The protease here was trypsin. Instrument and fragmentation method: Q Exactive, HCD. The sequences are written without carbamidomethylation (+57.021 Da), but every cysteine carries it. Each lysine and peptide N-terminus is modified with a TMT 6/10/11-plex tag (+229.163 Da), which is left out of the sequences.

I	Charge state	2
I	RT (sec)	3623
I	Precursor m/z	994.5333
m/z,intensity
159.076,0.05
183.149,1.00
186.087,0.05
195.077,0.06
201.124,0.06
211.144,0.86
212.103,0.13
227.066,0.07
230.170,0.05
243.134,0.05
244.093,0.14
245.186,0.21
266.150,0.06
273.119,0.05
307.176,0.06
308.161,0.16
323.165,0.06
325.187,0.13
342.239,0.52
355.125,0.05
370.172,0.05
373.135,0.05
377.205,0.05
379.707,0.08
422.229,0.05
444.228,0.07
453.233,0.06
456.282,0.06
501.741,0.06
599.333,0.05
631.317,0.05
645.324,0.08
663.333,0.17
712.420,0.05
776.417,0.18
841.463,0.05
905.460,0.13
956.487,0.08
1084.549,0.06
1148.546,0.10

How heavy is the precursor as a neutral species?
1987.052 Da; that is (m/z − 1.00728) times 2.

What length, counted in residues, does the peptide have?
Peptide length = 16 residues.

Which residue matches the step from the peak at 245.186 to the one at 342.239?
Gap 97.053: proline (P), residue mass 97.053.

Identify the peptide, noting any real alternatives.
M(ox)QGTLEDQIISANPLL
Est. probability: 99%

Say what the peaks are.
245.186 [y2] | 342.239 [y3] | 456.282 [y4] | 377.205 [b1] | 663.333 [b4] | 776.417 [b5] | 905.460 [b6] | 1148.546 [b8] | 599.333 [b4-CH4SO] | 645.324 [b4-H2O] | 712.420 [b5-CH4SO] | 841.463 [b6-CH4SO] | 956.487 [b7-CH4SO] | 1084.549 [b8-CH4SO] | 273.119 [internal SAN] | 325.187 [internal NPL] | 355.125 [internal EDQ-H2O] | 370.172 [internal SANP] | 373.135 [internal EDQ] | 230.170 [whole tag]

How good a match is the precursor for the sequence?
From the calculated m/z, 994.5322, an error of +1.1 ppm follows.

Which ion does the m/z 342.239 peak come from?
The annotation at m/z 342.239 is y3, which stands for the last 3 residues (PLL), charge 1+.

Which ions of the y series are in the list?
y2, y3 and y4.